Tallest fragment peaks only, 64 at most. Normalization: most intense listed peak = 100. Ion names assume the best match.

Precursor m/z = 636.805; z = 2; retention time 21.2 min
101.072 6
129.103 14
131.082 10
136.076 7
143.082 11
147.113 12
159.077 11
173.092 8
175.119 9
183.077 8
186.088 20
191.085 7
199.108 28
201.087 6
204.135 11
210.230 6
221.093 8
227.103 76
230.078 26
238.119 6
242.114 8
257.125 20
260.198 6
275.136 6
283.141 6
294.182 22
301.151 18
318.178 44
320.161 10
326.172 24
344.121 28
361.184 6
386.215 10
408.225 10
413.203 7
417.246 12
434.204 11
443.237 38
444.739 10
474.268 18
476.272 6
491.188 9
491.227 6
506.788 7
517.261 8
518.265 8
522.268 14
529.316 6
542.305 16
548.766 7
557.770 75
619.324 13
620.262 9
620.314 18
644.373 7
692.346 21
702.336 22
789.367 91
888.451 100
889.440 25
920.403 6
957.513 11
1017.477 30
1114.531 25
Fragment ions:
175.119 y1 +R
386.215 y3 +PN
443.237 y4 +G
542.305 y5 +V
702.336 y6 +C[+57.0215]
789.367 y7 +S
1017.477 y9 +EV
1114.531 y10 +P
557.770 y10²⁺
159.077 b2 +GT
548.766 y10-H2O²⁺
238.119 b3-H2O
131.082 a2
326.172 internal-PEV
413.203 internal-PEVS
Suggested sequence: GTPEVSC[+57.0215]VGPNR, probability 99%
Mods: carbamidomethylation on C7; Elemental formula: C51H85N17O19S; Matched intensity: 33%; Backbone bonds with an ion: 8 of 11; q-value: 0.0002; Protein: Filamin-A-like (LOC116305872, A0A6P8IWE9); Protein positions: 1453-1464; Residues whose order the peaks leave open: G1-T2, E4-V5, P10-N11

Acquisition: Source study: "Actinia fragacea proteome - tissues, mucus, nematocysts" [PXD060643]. The specimen is from Actinia fragacea. Sample details: extract: SDT buffer protein extract, trypsin digest. The digest was prepared with trypsin. Note that the data were acquired on Q Exactive HF with HCD fragmentation.